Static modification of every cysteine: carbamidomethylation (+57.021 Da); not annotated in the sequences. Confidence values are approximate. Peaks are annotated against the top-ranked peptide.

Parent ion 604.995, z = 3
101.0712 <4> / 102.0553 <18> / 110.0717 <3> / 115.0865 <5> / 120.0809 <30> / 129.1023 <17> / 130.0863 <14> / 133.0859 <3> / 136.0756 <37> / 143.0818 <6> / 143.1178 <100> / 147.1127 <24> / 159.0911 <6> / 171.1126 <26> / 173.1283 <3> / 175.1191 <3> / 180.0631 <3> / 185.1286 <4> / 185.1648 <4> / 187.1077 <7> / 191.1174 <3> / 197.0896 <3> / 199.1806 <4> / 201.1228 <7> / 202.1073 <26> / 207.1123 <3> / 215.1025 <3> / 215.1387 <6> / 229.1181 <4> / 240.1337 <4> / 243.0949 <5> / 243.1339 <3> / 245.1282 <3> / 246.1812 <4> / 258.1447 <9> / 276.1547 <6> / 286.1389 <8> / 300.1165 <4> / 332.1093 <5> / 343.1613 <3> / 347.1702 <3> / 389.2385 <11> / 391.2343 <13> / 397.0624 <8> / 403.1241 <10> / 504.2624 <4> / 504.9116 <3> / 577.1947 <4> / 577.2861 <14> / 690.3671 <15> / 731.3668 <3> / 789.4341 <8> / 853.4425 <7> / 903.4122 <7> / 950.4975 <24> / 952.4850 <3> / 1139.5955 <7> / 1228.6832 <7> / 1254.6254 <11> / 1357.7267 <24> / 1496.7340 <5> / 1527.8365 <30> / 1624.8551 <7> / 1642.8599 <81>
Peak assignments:
- imm. Q, 101.0712
- imm. E, 102.0553
- y1-H2O+, 129.1023
- y1-NH3+, 130.0863
- a2+, 143.1178
- y1+, 147.1127
- b2+, 171.1126
- int. DV-CO, 187.1077
- int. ID-CO, 201.1228
- int. DV, 215.1025
- int. IE-CO, 215.1387
- int. ID, 229.1181
- int. IE, 243.1339
- a3+, 258.1447
- y2+, 276.1547
- b3+, 286.1389
- b4+, 343.1613
- y3+, 389.2385
- y4+, 504.2624
- y10+, 1228.6832
- y11+, 1357.7267
- y13+, 1527.8365
- y14-H2O+, 1624.8551
- y14+, 1642.8599
Rank 1: GIDGIEDVIRQIDLEK (0.99)
PTMs: none
Chemical formula: C78H133N21O28
Theoretical neutral mass: 1811.9629 Da
Intensity explained: 58%
Bonds covered: 9 of 15
Source protein: Apolipoprotein B-100 (apoba, A0A8N7T7N7)
Organism: Danio rerio
Order taken from the database: G1-I2, D7-I12

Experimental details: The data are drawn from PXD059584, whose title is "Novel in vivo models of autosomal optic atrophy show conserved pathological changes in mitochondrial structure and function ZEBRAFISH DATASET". In terms of species, the sample is from Danio rerio. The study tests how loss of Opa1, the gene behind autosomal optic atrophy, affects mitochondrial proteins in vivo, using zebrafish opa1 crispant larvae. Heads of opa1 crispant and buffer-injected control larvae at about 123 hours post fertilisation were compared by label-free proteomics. The sample: material: larval heads. Proteolytic enzyme: trypsin. Instrument for these spectra: Q Exactive. Note that fragments of known charge are reported as if singly charged.